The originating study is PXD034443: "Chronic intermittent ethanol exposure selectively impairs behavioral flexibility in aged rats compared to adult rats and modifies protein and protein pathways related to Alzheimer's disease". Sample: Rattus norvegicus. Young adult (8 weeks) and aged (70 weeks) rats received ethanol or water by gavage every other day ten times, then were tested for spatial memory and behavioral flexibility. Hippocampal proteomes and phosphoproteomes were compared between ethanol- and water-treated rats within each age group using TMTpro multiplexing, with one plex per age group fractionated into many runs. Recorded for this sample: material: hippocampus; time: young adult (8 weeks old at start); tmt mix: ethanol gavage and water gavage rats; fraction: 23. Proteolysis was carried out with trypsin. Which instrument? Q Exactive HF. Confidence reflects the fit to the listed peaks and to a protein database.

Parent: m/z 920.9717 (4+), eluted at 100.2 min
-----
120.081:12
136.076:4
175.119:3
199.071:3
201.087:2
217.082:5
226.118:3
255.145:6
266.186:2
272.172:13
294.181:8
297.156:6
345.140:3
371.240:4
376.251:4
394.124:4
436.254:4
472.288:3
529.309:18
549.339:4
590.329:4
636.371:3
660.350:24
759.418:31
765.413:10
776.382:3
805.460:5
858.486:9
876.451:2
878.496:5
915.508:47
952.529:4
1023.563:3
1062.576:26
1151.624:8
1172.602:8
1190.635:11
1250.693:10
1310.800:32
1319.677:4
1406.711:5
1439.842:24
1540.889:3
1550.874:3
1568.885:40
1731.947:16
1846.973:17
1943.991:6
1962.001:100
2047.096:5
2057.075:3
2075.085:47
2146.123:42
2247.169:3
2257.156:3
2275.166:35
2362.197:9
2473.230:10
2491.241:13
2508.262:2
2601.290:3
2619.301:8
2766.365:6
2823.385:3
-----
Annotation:
y1	175.119
y2	272.172
y3	371.240
y4	472.288
y5	529.309
y6	660.350
y7	759.418
y8	858.486
y9	915.508
y10	1062.576
y11	1190.635
y12	1319.677
y13	1406.711
b1	436.254
b2	549.339
b3	636.371
b4	765.413
b5	878.496
b6	1310.800
b7	1439.842
b8	1568.885
b9	1731.947
b10	1846.973
b11	1962.001
b12	2075.085
b13	2146.123
b14	2275.166
b15	2362.197
b16	2491.241
b17	2619.301
b18	2766.365
b19	2823.385
y2-NH3	255.145
b8-H2O	1550.874
b11-H2O	1943.991
b12-H2O	2057.075
b14-H2O	2257.156
b16-H2O	2473.230
b17-H2O	2601.290
a8	1540.889
a12	2047.096
a14	2247.169
SE-H2O internal	199.071
AE internal	201.087
SE internal	217.082
SEQ internal	345.140
YDD internal	394.124
imm F	120.081
imm Y	136.076
Proposed sequence: (+304.21)-MLSELK(+304.21)EEYDDLAESEQFGVVMGTVPR - confident
PTMs: a TMTpro tag on the N-terminus and a TMTpro tag on K6
Formula: C149[13C]14H260N34[15N]4O53S2
Calculated mass: 3679.8610 Da
Precursor mass error: -0.9 ppm
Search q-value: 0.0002
From protein: Protein diaphanous homolog 1 (Diaph1, F1M775)
Organism: Rattus norvegicus
Measured neutral mass: 3679.858 Da
Residues whose order the peaks leave open: none